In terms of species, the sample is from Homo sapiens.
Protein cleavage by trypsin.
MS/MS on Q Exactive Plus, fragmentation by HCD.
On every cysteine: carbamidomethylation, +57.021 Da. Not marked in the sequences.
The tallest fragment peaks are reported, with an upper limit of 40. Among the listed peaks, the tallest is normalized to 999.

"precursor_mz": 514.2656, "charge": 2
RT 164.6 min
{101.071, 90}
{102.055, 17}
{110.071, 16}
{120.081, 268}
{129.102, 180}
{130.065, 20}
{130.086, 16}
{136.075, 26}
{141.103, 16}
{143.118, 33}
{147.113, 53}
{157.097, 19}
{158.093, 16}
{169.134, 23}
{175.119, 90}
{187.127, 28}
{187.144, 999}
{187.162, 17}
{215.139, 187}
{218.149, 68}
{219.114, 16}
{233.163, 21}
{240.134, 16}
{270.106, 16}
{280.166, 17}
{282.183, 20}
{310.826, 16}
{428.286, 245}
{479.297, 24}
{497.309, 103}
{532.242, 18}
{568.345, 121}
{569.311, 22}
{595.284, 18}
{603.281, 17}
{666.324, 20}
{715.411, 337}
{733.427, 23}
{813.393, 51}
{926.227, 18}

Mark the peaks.
- y1, 147.113
- y2, 218.149
- y4, 428.286
- y5, 595.284
- y6, 666.324
- y7, 813.393
- b2, 215.139
- y1-H2O, 129.102
- y1-NH3, 130.086
- y5-H3PO4, 497.309
- y6-H3PO4, 568.345
- y7-H3PO4, 715.411
- a2, 187.144
- internal FA, 219.114
- internal PLA, 282.183
- imm. F, 120.081

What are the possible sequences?
TLFAS[+79.9663]PLAK
Confidence: 99%

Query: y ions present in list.
y1, y2, y4, y5, y6 and y7.

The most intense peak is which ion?
At m/z 187.144: a2, corresponding to the first 2 residues (TL), charge 1+, minus CO.

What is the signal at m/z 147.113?
Peak at m/z 147.113, assigned y1: the last residue (K), charge 1+.